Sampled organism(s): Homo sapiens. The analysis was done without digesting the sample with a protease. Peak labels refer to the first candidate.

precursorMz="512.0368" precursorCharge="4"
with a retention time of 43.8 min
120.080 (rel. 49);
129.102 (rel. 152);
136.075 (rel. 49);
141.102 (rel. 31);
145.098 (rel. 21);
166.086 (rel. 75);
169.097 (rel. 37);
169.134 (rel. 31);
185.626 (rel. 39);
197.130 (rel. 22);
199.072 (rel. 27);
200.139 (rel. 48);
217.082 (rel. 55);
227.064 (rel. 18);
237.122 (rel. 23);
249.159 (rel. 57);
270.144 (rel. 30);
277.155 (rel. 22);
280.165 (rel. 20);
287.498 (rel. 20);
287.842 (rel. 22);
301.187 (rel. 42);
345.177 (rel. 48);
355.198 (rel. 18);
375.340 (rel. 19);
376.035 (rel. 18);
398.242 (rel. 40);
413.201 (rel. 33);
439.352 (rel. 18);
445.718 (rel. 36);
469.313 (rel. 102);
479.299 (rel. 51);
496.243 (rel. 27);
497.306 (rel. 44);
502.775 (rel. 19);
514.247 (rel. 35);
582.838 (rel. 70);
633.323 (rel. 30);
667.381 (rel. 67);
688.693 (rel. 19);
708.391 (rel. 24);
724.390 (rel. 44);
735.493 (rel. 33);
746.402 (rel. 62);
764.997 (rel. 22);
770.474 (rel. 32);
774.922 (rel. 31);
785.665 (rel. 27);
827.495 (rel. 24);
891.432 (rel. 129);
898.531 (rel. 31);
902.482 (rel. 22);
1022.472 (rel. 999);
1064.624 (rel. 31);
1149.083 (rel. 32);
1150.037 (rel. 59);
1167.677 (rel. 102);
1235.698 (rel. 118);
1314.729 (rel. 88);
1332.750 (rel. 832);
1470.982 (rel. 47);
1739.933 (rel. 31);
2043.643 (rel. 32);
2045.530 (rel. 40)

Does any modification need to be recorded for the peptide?
No, there is none to report.

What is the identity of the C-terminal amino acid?
F, that is, phenylalanine.

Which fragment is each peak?
166.086 y1 +F | 237.122 y2 +A | 708.391 y6 | 582.838 y11^2 | 1235.698 y12 +A | 1332.750 y13 +P | 724.390 y14^2 +D | 774.922 y15^2 +T | 200.139 b2 +AK | 301.187 b3 +T | 398.242 b4 +P | 497.306 b5 +V | 249.159 b5^2 | 1314.729 y13-18 | 479.299 b5-18 | 469.313 a5 | 270.144 int. PAT | 413.201 int. PVTD | 120.080 Imm-F

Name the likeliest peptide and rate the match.
AKTPVTDPATGAVKEKITAF (almost certain)